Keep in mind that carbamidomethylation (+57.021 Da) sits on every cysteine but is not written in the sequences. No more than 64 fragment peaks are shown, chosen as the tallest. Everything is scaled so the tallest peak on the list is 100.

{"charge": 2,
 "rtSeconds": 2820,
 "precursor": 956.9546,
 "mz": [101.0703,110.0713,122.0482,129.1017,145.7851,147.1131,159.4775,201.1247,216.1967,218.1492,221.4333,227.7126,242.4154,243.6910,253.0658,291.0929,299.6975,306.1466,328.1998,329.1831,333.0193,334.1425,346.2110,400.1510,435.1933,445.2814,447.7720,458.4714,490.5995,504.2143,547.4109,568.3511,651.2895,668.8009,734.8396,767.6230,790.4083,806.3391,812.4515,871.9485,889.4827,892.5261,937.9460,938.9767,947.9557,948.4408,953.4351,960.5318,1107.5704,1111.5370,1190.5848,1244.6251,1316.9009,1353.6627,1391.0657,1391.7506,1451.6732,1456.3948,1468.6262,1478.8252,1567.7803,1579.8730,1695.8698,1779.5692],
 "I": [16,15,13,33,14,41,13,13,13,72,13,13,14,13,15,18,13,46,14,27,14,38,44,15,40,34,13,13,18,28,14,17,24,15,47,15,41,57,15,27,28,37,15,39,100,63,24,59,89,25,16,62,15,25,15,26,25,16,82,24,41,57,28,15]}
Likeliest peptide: [+42.0106]-QYTSFHFASLEDVQAK
Reliability: 99%
Other candidates: none
Modified residues: acetylation on the N-terminus
Formula: C87H125N21O28
Calculated mass: 1911.9003 Da
Intensity explained: 51%
Cleavages seen: 8 of 15
Source protein: Serpin B3 (SERPINB3, P29508)
Residues: 215-230
Measured neutral mass: 1911.895 Da
Order taken from the database: Q1-Y2, S4-F5, F7-D12
Identified fragments:
* 101.0703 = imm(Q)
* 110.0713 = imm(H)
* 129.1017 = y1-H2O
* 147.1131 = y1
* 201.1247 = y2-NH3
* 218.1492 = y2
* 306.1466 = a2
* 328.1998 = y3-H2O
* 329.1831 = y3-NH3
* 334.1425 = b2
* 346.2110 = y3
* 435.1933 = b3
* 445.2814 = y4
* 504.2143 = b4-H2O
* 651.2895 = b5-H2O
* 668.8009 = b11-NH3++
* 806.3391 = b6
* 947.9557 = parent-H2O++
* 948.4408 = parent-NH3++
* 1107.5704 = y10
* 1244.6251 = y11
* 1468.6262 = b12

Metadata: The sample analysed here came from Homo sapiens. The protein sample was treated with trypsin for digestion. How were the ions fragmented? By HCD.